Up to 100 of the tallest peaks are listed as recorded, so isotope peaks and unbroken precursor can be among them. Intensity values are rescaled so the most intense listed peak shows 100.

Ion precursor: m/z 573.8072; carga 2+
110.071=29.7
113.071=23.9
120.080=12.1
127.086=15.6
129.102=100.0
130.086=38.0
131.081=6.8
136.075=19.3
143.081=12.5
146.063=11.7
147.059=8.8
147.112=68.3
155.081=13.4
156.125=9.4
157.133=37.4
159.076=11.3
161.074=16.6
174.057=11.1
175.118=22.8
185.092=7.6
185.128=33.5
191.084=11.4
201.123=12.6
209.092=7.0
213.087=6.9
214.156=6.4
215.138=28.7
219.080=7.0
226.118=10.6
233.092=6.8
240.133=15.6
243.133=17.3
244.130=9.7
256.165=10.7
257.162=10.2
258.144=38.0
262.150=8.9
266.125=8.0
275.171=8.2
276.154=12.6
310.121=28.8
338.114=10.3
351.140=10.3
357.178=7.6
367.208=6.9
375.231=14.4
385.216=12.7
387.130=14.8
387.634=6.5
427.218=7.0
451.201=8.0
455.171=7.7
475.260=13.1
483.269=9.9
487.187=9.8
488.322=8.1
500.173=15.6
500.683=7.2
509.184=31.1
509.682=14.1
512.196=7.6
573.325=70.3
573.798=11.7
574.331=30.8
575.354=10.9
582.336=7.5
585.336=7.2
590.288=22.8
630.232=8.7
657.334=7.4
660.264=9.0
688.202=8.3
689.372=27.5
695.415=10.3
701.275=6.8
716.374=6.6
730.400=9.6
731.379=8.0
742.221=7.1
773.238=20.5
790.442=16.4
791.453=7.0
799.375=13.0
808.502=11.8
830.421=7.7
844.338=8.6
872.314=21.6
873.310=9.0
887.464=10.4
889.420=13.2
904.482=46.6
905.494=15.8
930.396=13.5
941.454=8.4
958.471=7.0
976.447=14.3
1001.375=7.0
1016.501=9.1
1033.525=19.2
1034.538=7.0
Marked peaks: y8 = 904.482, a2 = 215.138, y1 = 175.118, y9 = 1033.525, b2 = 243.133, y7 = 790.442, y8 iso1 = 905.494, y3 = 375.231, y8-NH3 = 887.464, y9-NH3 = 1016.501, y2 = 262.150, y4 = 488.322, b3 = 357.178
Sequences that fit:
- IENTNSIISR: probable
Elemental formula: C47H83N15O18; Calculated mass: 1145.6041 Da; Intensity explained: 14%; Bond coverage: 7 of 9; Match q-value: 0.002; Residues the ladder does not order: T4-S6

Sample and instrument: Cleaved with trypsin. MS/MS on Orbitrap Exploris 480, fragmentation by HCD.